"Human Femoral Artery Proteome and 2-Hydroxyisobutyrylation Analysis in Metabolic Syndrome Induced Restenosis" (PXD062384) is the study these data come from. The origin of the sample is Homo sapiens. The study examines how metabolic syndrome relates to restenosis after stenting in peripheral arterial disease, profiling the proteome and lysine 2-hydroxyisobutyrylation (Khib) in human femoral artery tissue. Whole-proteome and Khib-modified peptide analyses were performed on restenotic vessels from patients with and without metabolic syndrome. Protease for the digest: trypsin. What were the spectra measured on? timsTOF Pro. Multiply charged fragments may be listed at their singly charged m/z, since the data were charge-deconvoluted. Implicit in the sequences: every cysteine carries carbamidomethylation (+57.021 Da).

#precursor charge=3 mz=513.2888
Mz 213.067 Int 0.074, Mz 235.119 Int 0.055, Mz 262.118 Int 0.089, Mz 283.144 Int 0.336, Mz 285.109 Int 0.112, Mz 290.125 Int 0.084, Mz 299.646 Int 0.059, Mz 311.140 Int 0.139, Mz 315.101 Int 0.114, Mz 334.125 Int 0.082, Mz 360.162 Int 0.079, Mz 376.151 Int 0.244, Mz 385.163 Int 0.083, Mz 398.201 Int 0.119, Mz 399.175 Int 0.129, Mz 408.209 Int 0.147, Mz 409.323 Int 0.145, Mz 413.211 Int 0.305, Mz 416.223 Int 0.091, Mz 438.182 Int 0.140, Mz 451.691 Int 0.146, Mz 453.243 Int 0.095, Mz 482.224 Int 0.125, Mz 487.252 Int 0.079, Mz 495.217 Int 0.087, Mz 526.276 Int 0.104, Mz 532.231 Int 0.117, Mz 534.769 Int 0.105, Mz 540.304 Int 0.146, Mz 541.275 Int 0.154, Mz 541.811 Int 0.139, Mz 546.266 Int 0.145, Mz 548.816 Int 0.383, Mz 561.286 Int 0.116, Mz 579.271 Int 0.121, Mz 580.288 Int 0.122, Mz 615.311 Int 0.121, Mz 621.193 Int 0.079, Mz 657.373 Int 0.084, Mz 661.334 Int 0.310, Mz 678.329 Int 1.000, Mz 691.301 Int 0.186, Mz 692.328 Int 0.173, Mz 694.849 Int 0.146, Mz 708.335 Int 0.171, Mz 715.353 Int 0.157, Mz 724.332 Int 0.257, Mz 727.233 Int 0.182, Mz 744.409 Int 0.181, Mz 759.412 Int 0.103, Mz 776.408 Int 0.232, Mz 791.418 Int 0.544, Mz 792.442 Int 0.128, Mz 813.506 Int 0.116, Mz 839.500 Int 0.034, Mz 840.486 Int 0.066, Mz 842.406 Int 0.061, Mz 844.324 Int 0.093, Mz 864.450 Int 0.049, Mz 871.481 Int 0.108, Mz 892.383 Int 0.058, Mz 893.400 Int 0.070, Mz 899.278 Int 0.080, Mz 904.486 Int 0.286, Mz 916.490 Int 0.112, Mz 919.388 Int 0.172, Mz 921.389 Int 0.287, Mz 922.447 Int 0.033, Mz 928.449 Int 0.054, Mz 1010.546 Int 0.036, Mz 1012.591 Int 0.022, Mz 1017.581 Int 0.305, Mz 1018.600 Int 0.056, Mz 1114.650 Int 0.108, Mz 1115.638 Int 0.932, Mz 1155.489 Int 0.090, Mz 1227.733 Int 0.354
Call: FYLPLLIHQHEK [99%]
Molecular formula: C75H112N18O17
Monoisotopic mass: 1536.8453 Da
Precursor mass error: -0.5 ppm
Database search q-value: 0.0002
Organism: Homo sapiens
Neutral mass: 1536.845 Da
Order not shown by the fragments: F1-Y2, H10-K12
Ion assignments: 283.14 (a2); 311.14 (b2); 413.21 (y3); 532.23 (int(HQHE)); 541.28 (y4); 548.82 (y9-H2O++); 678.33 (y5); 791.42 (y6); 904.49 (y7); 1017.58 (y8); 1114.65 (y9); 1227.73 (y10)